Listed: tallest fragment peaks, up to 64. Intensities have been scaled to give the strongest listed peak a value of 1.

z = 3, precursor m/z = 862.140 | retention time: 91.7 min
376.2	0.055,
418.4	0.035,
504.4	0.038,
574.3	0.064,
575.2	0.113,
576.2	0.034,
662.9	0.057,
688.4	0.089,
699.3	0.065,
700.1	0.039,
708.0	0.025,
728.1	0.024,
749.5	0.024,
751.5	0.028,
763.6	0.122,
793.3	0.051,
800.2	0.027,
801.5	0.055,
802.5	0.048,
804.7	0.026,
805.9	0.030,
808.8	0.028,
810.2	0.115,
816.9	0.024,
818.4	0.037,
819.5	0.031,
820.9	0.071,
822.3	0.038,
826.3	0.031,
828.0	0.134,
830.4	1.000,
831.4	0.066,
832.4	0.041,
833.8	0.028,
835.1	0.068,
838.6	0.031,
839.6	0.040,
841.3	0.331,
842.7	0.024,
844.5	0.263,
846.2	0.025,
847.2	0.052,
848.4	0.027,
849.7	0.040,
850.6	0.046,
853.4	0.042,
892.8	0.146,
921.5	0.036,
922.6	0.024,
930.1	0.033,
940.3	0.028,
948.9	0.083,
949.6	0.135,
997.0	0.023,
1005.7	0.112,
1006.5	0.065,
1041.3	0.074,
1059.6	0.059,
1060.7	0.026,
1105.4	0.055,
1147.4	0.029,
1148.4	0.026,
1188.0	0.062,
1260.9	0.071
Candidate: [TMT6plex]-SGK[Acetyl]MNMNILHQEELIAQK[TMT6plex], probability 99%
Modified residues: a TMT 6/10/11-plex tag on the N-terminus, acetylation on K3 and a TMT 6/10/11-plex tag on K18
Molecular formula: C106[13C]8H192N28[15N]2O33S2
Calculated monoisotopic mass: 2583.3919 Da
Matched intensity: 26%
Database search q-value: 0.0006
From protein: SURP and G-patch domain-containing protein 1 (SUGP1, Q8IWZ8)
Protein's organism: Homo sapiens
Stretches of unproven order: S1-I8
Peaks accounted for:
  376.2 y1
  504.4 y2
  575.2 y3
  688.4 y4
  801.5 y5
  1059.6 y7
  662.9 y9(2+)
  574.3 b8(2+)
  699.3 b10(2+)
  763.6 b11(2+)
  828.0 b12(2+)
  892.8 b13(2+)
  948.9 b14(2+)
  1005.7 b15(2+)
  576.2 y3 M+1
  1060.7 y7 M+1

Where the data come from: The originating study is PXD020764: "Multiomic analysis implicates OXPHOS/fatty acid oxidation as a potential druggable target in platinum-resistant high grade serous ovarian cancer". Origin (species): Homo sapiens. Sample details: material: cells; health: high grade serous ovarian cancer; extract: acetyl-lysine peptide enrichment (acetylome); multiplexed conditions: cell line pairs (platinum-sensitive and resistant), carboplatin 8 h, 24 h or vehicle, plus bridge channel. Enzyme used for proteolysis: trypsin. MS instrument: Orbitrap Fusion | fragmentation: CID. Low-resolution MS/MS; allow 0.5 m/z on fragment masses.